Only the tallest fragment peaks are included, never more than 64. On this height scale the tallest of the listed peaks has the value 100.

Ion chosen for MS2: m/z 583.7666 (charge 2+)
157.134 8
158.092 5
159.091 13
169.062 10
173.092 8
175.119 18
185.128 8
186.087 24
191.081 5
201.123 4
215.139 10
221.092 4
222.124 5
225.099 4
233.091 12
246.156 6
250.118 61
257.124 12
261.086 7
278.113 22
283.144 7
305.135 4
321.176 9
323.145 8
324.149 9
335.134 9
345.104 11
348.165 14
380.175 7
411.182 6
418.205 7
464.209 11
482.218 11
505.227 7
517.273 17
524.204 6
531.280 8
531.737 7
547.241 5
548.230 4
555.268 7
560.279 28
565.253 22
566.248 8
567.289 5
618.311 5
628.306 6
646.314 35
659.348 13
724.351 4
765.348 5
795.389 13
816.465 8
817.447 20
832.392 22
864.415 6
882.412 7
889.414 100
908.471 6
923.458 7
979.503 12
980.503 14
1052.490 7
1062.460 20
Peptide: NYGWEVNER (very high, 99%)
Mods: none
Chemical formula: C51H71N15O17
Monoisotopic mass: 1165.5152 Da
Explained intensity: 41%
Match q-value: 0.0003
Precursor neutral mass: 1165.519 Da
Peak labels:
175.119,y1
418.205,y3
517.273,y4
646.314,y5
832.392,y6
889.414,y7
278.113,b2
335.134,b3
158.092,y1-NH3
628.306,y5-H2O
261.086,b2-NH3
250.118,a2
221.092,int. YG
159.091,immonium W
Looks chimeric with: GQALADEYGIK, charge 2, m/z 582.80; its peaks: b2 186.087, b3 257.124, y6 724.351, y7 795.389, y8 908.471, y9 979.503

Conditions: Sample origin: Nicotiana benthamiana. Sample details: material: leaf; treatment: biotin labelling; time: 30 min; extract: streptavidin enrichment of biotinylated proteins. Protease used: trypsin. The mass spectrometer used was Q Exactive, with HCD as the fragmentation method.